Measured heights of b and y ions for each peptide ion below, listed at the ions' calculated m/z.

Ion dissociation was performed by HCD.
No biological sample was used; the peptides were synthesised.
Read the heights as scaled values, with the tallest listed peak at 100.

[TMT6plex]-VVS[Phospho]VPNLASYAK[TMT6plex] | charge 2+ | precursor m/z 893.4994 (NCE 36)
329.24 (100.0) (b(1))
376.28 (83.0) (y(1))
428.31 (44.0) (b(2))
447.31 (45.0) (y(2))
546.82 (3.0) (y(8)++)
610.38 (26.0) (y(3))
697.41 (41.0) (y(4))
768.45 (26.0) (y(5))
881.53 (9.0) (y(6))
995.57 (7.0) (y(7))
1092.63 (67.0) (y(8))
1191.69 (7.0) (y(9))

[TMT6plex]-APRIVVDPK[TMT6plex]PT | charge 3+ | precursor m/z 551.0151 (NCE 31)
217.12 (5.0) (y(2))
277.68 (3.0) (b(3)++)
301.21 (2.0) (b(1))
383.76 (1.0) (b(5)++)
433.29 (1.0) (b(6)++)
490.81 (100.0) (b(7)++)
671.43 (28.0) (y(4))
675.92 (1.0) (y(10)++)
717.96 (2.0) (b(9)++)
786.46 (2.0) (y(5))
980.61 (4.0) (b(7))

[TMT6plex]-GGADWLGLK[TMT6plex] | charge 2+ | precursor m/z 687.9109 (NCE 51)
287.19 (13.0) (b(1))
344.21 (16.0) (b(2))
376.28 (22.0) (y(1))
415.25 (12.0) (b(3))
489.36 (5.0) (y(2))
530.28 (100.0) (b(4))
546.38 (10.0) (y(3))
659.47 (4.0) (y(4))
716.36 (9.0) (b(5))
829.44 (3.0) (b(6))
886.46 (2.0) (b(7))

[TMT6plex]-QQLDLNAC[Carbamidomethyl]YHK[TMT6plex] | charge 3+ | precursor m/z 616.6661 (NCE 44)
257.17 (36.0) (y(2)++)
338.70 (4.0) (y(3)++)
358.23 (46.0) (b(1))
376.28 (97.0) (y(1))
418.72 (2.0) (y(4)++)
486.29 (63.0) (b(2))
513.33 (49.0) (y(2))
599.37 (17.0) (b(3))
676.40 (12.0) (y(3))
714.40 (100.0) (b(4))
827.48 (15.0) (b(5))
836.43 (5.0) (y(4))
907.47 (2.0) (y(5))
941.53 (11.0) (b(6))
1012.56 (4.0) (b(7))
1021.51 (1.0) (y(6))
1172.59 (1.0) (b(8))

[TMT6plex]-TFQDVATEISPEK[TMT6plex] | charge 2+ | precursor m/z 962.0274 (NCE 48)
331.22 (61.0) (b(1))
376.28 (42.0) (y(1))
478.29 (28.0) (b(2))
505.32 (5.0) (y(2))
602.37 (27.0) (y(3))
606.34 (19.0) (b(3))
689.40 (11.0) (y(4))
721.37 (100.0) (b(4))
820.44 (15.0) (b(5))
891.48 (10.0) (b(6))
992.53 (3.0) (b(7))
1121.57 (2.0) (b(8))